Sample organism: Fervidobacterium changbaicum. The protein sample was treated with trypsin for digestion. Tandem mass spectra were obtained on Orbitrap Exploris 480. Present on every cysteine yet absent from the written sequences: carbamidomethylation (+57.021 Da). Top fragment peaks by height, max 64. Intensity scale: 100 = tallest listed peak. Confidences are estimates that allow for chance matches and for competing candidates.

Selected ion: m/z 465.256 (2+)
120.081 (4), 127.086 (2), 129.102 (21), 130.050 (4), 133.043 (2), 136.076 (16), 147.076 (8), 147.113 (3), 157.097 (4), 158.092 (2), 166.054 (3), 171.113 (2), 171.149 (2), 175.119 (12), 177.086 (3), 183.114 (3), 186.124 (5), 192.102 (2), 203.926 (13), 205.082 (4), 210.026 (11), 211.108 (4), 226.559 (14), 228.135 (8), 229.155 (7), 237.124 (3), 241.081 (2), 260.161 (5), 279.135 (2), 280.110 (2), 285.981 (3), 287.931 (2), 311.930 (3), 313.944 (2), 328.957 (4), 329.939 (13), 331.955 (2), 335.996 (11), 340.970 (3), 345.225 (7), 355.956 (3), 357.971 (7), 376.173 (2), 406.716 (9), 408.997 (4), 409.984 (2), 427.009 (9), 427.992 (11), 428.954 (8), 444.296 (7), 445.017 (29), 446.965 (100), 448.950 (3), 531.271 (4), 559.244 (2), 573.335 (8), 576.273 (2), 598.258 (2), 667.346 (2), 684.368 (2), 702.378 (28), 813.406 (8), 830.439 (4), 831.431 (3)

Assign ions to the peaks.
* 158.092 = y1-NH3
* 175.119 = y1
* 211.108 = b2-NH3
* 228.135 = b2
* 345.225 = y3
* 406.716 = y7-H2O 2+
* 444.296 = y4
* 573.335 = y5
* 684.368 = y6-H2O
* 702.378 = y6
* 813.406 = y7-NH3
* 830.439 = y7

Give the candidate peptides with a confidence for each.
VQEEVGLR
P(correct): 99%

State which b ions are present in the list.
b2.

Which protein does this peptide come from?
M42 family peptidase (CBS1_01645, A0ABX5QQC6), residues 199 to 206.